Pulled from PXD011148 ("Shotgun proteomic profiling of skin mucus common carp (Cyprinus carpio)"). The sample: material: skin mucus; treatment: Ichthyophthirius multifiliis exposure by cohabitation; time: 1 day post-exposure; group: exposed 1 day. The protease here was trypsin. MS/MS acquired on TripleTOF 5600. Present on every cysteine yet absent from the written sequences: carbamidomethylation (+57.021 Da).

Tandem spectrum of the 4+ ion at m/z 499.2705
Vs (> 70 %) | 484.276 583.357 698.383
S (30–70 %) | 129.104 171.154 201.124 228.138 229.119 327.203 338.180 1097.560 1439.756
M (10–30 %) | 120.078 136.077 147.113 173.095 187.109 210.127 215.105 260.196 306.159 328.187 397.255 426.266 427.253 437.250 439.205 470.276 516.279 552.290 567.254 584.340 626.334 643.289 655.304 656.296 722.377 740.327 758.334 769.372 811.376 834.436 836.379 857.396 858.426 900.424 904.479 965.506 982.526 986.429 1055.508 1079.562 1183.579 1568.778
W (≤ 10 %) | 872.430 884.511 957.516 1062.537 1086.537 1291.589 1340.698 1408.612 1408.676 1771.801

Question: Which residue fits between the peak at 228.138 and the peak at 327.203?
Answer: Delta = 99.065; match: valine (V) (residue mass 99.068).

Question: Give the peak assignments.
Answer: 147.11 y1 +K, 260.20 y2 +L, 397.26 y3 +H, 583.36 y5 +VS, 698.38 y6 +D, 982.53 y9 +GNI, 328.19 y9(3+), 1097.56 y10 +D, 1340.70 y12 +DK, 1439.76 y13 +V, 1568.78 y14 +E, 834.44 y15(2+) +V, 228.14 b2 +VQ, 327.20 b3 +V, 426.27 b4 +V, 1183.58 b11, 965.51 y9-17, 1079.56 y10-18, 210.13 b2-18, 187.11 VS internal, 201.12 VE-28 internal, 215.11 VD internal, 229.12 VE internal, 338.18 SHL internal, 427.25 VVEV internal, 437.25 VSHL internal

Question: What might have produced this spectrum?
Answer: VQVVEVDKDGNIDVSHLK [almost certain]

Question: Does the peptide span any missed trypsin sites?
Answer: Missed cleavages: 1; C-terminal to K8.